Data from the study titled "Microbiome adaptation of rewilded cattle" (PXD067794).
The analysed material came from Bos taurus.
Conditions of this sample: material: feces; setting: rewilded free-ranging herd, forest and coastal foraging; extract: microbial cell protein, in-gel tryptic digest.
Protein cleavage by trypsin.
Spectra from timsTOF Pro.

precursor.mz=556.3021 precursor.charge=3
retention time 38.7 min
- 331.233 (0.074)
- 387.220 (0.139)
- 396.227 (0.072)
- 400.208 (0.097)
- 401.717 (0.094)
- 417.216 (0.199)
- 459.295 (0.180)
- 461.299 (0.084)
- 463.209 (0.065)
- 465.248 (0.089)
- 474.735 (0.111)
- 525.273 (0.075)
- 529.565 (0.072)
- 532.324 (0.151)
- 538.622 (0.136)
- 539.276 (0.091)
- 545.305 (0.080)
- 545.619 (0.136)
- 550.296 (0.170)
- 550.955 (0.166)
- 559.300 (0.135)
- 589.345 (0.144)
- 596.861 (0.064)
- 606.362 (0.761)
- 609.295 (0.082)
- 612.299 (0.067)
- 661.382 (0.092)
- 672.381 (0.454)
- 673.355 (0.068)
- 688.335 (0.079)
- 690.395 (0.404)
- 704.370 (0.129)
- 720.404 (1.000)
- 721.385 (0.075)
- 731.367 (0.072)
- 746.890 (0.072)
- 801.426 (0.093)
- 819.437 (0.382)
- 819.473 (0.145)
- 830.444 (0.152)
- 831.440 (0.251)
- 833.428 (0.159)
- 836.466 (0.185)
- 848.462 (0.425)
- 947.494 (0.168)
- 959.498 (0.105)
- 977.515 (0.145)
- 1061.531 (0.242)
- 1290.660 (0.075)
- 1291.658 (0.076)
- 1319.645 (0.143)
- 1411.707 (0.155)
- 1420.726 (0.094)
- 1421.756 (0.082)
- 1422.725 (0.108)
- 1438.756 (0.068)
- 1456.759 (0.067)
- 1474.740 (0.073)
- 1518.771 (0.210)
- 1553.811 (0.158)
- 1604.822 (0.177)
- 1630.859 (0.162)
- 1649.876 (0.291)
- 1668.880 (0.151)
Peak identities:
331.23 → y3
459.30 → y4
465.25 → b9-H2O^2
532.32 → b5
550.30 → precursor-H2O^3
589.35 → b6
606.36 → y5
672.38 → b7-H2O
690.40 → b7
720.40 → y6
801.43 → b8-H2O
819.44 → b8
831.44 → y7-NH3
848.46 → y7
947.49 → b9
959.50 → y8-H2O
977.52 → y8
1061.53 → b10
1319.65 → b12-NH3
1438.76 → y13-H2O
1456.76 → y13
1553.81 → y14
First choice: IPHLAGTEQNFQLAK
Assignment confidence: very high
Formula: C75H119N21O22
Monoisotopic mass: 1665.8839 Da
Error: +0.4 ppm
Matched intensity: 54%
Bonds covered: 10 of 14
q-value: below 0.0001
Protein match: glutamate carboxypeptidase II (FOLH1, F1MUP1)
Protein positions: 80-94